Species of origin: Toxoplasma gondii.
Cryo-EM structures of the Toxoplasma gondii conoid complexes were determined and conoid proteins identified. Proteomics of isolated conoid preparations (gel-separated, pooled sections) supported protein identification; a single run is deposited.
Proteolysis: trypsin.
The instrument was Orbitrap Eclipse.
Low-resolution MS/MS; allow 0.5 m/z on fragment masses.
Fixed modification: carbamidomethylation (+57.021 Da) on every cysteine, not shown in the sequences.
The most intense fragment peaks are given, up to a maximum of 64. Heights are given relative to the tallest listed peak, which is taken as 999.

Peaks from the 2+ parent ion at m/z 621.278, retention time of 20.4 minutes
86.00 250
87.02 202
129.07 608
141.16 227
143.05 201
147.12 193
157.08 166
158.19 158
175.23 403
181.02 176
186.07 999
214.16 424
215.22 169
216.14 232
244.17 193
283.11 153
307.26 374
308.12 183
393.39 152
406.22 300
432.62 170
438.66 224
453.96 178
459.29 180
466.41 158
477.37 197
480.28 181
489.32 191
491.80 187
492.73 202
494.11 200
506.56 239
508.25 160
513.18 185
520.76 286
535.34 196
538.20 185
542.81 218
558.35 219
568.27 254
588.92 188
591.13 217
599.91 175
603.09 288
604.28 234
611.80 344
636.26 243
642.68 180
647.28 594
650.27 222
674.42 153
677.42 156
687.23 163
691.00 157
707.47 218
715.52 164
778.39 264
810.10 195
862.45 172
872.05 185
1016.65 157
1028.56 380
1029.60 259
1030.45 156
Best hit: NVSYEDQVCK (99%)
PTMs: only the fixed ones | Explained intensity: 28% | Bond coverage: 5 of 9 | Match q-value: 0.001 | From protein: RSC6/BAF60A-like with A SWIB domain, related protein (TGME49_248120, S8G9L3) | Protein's organism: Toxoplasma gondii | Order not shown by the fragments: N1-V2, S3-Y4, E5-Q7
Identified fragments: y1-H2O (129.07), y1 (147.12), a2 (186.07), b2 (214.16), b3-H2O (283.11), y2 (307.26), y3 (406.22), p-H2O^2 (611.80), y6 (778.39), y8 (1028.56), y8+i (1029.60)